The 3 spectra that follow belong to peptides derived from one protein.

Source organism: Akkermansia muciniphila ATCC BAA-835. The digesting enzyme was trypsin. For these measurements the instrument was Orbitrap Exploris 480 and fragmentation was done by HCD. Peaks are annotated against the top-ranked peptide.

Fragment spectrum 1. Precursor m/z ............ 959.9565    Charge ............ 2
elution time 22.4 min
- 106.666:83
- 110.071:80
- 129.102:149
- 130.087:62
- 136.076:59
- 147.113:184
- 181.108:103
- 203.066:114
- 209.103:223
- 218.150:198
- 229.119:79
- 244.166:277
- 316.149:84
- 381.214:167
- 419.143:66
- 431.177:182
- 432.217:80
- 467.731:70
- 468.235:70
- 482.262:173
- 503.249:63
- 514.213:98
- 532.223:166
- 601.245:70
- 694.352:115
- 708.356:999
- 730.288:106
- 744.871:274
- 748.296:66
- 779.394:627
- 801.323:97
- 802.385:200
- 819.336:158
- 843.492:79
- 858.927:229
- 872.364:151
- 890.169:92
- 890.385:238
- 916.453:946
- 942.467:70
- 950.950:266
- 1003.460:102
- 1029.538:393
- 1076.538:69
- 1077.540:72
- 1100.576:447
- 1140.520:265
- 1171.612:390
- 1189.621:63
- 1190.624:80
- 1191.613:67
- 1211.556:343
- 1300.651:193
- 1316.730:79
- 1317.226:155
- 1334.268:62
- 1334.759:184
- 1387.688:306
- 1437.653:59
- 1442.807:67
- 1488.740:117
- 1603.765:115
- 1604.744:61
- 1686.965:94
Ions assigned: 708.36 (y6) | 916.45 (y8) | 779.39 (y7) | 1100.58 (y10) | 1029.54 (y9) | 1171.61 (y11) | 1211.56 (b12) | 1387.69 (y13) | 744.87 (y14²⁺) | 950.95 (precursor-H2O²⁺) | 1140.52 (b11) | 858.93 (y16²⁺) | 209.10 (internal HA) | 802.39 (y15²⁺) | 218.15 (y2) | 1300.65 (y12) | 147.11 (y1) | 431.18 (b4) | 482.26 (y4) | 381.21 (y3) | 532.22 (b5) | 819.34 (b8) | 872.36 (b9-H2O) | 129.10 (y1-H2O) | 1488.74 (y14) | 1603.77 (y15) | 694.35 (y13²⁺) | 203.07 (b2) | 730.29 (b7-H2O) | 181.11 (internal HA-CO) | 1003.46 (b10) | 514.21 (b5-H2O) | 801.32 (b8-H2O) | 316.15 (b3) | 110.07 (immonium H) | 229.12 (internal DI) | 601.25 (b6-H2O) | 748.30 (b7) | 130.09 (y1-NH3) | 136.08 (immonium Y) | 1437.65 (b14)
Plausible peptides:
1. SDIDTSEAAIHAPETYAK: confident

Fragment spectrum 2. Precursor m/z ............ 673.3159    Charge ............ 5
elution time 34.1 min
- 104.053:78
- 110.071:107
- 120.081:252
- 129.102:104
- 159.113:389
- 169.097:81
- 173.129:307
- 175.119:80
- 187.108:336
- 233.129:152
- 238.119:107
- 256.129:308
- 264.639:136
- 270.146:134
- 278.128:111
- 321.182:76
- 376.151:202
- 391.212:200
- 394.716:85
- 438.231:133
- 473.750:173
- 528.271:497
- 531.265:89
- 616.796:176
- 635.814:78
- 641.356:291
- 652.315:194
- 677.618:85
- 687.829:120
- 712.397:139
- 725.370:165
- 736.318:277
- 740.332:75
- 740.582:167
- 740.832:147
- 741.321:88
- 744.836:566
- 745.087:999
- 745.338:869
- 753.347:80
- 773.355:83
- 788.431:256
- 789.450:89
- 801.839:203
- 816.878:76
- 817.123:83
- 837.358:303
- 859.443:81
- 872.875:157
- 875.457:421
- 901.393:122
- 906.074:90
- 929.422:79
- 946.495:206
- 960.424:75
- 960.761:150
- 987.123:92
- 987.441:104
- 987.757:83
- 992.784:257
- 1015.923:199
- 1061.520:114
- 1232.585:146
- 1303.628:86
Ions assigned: 745.34 (y14-NH3²⁺ isotope) | 744.84 (y14-NH3²⁺) | 528.27 (y4) | 875.46 (y7) | 159.11 (a2) | 187.11 (b2) | 256.13 (b3-H2O) | 641.36 (y5) | 992.78 (y26³⁺) | 788.43 (y6) | 120.08 (immonium F) | 946.50 (y8) | 376.15 (internal PYD) | 391.21 (y3) | 652.32 (y12²⁺) | 616.80 (y11²⁺) | 473.75 (y8²⁺) | 960.76 (y25³⁺ isotope) | 1232.59 (y11) | 264.64 (y4²⁺) | 438.23 (y7²⁺) | 687.83 (y13²⁺) | 1061.52 (y9) | 278.13 (y2) | 110.07 (immonium H) | 906.07 (y24³⁺) | 531.27 (y9²⁺) | 1303.63 (y12) | 394.72 (y6²⁺) | 169.10 (b2-H2O) | 175.12 (y1) | 753.35 (y14²⁺) | 929.42 (b16²⁺) | 104.05 (immonium M) | 321.18 (y5²⁺) | 960.42 (y25³⁺)
Plausible peptides:
1. VSSLPYDVMNHREAEEMAAGNDASFLHICR: confident

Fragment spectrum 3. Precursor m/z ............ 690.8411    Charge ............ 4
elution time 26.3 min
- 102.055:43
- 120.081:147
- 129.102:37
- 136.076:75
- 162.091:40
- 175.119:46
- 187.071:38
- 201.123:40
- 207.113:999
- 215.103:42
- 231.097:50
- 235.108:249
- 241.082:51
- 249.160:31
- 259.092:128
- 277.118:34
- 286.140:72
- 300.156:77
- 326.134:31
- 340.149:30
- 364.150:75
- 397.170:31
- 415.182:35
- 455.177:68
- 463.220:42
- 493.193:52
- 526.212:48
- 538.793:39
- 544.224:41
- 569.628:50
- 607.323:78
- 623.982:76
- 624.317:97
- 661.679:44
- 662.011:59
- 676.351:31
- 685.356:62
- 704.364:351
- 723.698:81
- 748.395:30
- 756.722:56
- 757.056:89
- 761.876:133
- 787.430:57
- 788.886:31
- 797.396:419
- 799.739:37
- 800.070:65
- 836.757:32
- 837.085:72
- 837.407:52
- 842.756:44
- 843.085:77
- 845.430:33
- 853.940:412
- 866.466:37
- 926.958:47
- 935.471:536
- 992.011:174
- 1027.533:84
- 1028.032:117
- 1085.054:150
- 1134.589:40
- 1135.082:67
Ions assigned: 207.11 (a2) | 935.47 (y18²⁺) | 797.40 (y16²⁺) | 853.94 (y17²⁺) | 704.36 (y14²⁺) | 235.11 (b2) | 992.01 (y19²⁺) | 1085.05 (y21²⁺) | 120.08 (immonium F) | 761.88 (y15²⁺) | 259.09 (internal EE) | 1028.03 (y20²⁺ isotope) | 624.32 (y18³⁺ isotope) | 757.06 (y22³⁺ isotope) | 1027.53 (y20²⁺) | 723.70 (y21³⁺) | 607.32 (y12²⁺) | 843.09 (y24³⁺ isotope) | 300.16 (internal DAL) | 623.98 (y18³⁺) | 136.08 (immonium Y) | 364.15 (b3) | 286.14 (internal VDA) | 800.07 (y23³⁺ isotope) | 685.36 (y20³⁺) | 662.01 (y19³⁺ isotope) | 756.72 (y22³⁺) | 493.19 (b4) | 241.08 (internal EE-H2O) | 231.10 (internal EE-CO) | 569.63 (y17³⁺) | 926.96 (y18-NH3²⁺) | 175.12 (y1) | 842.76 (y24³⁺) | 661.68 (y19³⁺) | 102.06 (immonium E) | 463.22 (internal DALY) | 215.10 (internal VD) | 538.79 (y11²⁺) | 187.07 (internal DA) | 799.74 (y23³⁺) | 415.18 (internal EVDA) | 277.12 (internal FE) | 845.43 (y17-NH3²⁺) | 788.89 (y16-NH3²⁺) | 748.40 (y8)
Plausible peptides:
1. SFEEVDALYIADGHHRTASSAAVSAR: confident

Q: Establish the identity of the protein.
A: DUF1015 domain-containing protein (Amuc_0704, B2UQ06).

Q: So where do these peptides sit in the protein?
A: VSSLPYDVMNHREAEEMAAGNDASFLHICR (20-49), SDIDTSEAAIHAPETYAK (50-67), SFEEVDALYIADGHHRTASSAAVSAR (198-223).

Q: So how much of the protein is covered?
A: 74/417 residues (18%).